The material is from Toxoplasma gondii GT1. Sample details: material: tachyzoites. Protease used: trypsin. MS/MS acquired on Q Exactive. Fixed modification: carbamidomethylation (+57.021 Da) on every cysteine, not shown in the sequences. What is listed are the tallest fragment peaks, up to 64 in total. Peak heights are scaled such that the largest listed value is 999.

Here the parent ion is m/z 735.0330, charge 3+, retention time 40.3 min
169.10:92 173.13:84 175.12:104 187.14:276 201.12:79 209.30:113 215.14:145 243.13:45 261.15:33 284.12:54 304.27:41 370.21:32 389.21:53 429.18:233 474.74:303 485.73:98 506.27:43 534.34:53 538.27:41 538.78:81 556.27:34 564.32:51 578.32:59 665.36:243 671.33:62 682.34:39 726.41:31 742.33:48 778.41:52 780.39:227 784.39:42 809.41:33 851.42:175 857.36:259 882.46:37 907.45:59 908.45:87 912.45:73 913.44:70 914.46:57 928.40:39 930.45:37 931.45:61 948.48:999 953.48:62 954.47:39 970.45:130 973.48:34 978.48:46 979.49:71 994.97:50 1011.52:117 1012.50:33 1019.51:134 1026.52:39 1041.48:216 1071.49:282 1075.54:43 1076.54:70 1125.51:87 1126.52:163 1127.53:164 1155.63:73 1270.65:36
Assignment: TLPGSKDADADLAPADTFLER
Certainty: probable
Modified residues: none; Theoretical neutral mass: 2202.0804 Da; Bonds covered: 9 of 20; Species: Toxoplasma gondii; Precursor neutral mass: 2202.077 Da; Order taken from the database: T1-L2, P3-D11, F18-E20
Assigned peaks:
175.12,y_1
564.32,y_4
665.36,y_5
780.39,y_6
851.42,y_7
948.48,y_8
474.74,y_8^2
1019.51,y_9
994.97,y_19^2
215.14,b_2
1071.49,b_11
931.45,y_8-NH3
682.34,b_7-NH3
187.14,a_2
169.10,int(AP)
243.13,int(LE)
284.12,int(PAD)
370.21,int(PGSK)
556.27,int(PGSKDA)